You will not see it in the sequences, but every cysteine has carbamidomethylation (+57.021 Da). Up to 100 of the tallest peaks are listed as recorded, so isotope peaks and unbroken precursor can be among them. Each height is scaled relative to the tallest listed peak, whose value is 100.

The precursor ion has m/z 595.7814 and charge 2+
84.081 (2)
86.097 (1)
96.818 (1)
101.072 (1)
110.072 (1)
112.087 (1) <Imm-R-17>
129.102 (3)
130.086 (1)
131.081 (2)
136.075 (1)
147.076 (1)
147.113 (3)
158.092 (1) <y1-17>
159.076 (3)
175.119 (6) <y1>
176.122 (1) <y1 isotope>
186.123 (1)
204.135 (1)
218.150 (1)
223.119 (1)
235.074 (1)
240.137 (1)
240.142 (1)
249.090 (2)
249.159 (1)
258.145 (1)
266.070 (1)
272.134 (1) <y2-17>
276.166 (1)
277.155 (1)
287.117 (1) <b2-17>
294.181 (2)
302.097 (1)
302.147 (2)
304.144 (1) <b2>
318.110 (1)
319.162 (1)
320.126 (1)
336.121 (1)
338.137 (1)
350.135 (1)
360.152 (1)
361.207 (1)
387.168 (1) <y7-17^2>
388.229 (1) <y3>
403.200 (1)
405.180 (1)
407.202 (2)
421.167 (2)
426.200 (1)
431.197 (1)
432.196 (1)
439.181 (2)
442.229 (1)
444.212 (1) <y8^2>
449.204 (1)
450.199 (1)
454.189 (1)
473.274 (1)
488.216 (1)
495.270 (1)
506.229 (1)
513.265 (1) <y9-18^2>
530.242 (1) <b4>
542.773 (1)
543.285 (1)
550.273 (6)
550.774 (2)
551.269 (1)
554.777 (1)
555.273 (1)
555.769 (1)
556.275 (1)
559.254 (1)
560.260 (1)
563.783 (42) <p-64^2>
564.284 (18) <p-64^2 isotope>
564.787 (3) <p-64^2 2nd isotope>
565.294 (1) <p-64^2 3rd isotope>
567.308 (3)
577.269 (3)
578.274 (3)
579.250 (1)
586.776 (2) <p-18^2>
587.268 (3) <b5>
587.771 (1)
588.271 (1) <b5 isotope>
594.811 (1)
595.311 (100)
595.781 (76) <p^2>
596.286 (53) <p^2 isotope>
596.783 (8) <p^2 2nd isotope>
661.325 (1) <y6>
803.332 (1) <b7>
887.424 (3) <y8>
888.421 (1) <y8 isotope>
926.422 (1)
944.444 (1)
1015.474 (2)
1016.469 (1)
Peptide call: M[Oxidation]RPEGSEVNR (98%)
Molecular formula: C46H79N17O18S
Mass error: -2.3 ppm
Intensity explained: 55%
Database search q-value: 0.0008
Observed mass: 1189.548 Da

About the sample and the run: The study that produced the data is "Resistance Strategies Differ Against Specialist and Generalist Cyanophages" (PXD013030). Sample conditions: organism: Synechococcus; treatment: cyanophage infection. Protease used: trypsin. Which instrument and fragmentation? Q Exactive and HCD.